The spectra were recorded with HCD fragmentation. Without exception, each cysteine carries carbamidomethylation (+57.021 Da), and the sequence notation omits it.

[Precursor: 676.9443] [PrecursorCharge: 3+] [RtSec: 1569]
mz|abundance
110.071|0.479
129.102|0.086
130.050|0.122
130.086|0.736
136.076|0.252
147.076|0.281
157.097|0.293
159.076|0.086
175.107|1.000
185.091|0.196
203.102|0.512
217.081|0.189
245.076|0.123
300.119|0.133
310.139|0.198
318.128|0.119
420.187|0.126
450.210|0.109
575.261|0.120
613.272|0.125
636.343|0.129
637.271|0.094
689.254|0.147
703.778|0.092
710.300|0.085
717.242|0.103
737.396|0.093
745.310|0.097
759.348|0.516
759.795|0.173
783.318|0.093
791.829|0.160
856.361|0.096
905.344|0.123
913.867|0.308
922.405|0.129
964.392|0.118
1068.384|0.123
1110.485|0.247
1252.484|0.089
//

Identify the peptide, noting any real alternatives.
TTDEYDGHSTYPSHQYQ
Estimated probability: 0.99

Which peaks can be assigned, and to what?
175.107 [a2]; 759.348 [y6]; 203.102 [b2]; 110.071 [Imm-H]; 913.867 [y15++]; 147.076 [y1]; 136.076 [Imm-Y]; 1110.485 [y9]; 310.139 [y2]; 185.091 [b2-H2O]; 217.081 [TD internal]; 791.829 [y13++]; 300.119 [b3-H2O]; 922.405 [y7]; 420.187 [y3-H2O]; 613.272 [PSHQY internal]; 245.076 [DE internal]; 130.050 [y1-NH3]; 575.261 [y4]; 318.128 [b3]; 964.392 [y16++]; 450.210 [PSHQ internal]; 856.361 [y14++]; 783.318 [y13-NH3++]; 1252.484 [b11-H2O]; 710.300 [y12++]

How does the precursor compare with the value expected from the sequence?
The error is -1.1 ppm relative to the theoretical m/z of 676.9451.

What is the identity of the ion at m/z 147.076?
m/z 147.076 is due to y1, that is, the last residue (Q), charge 1+.

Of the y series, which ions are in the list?
y1, y2, y4, y6, y7, y9, y12, y13, y14, y15 and y16.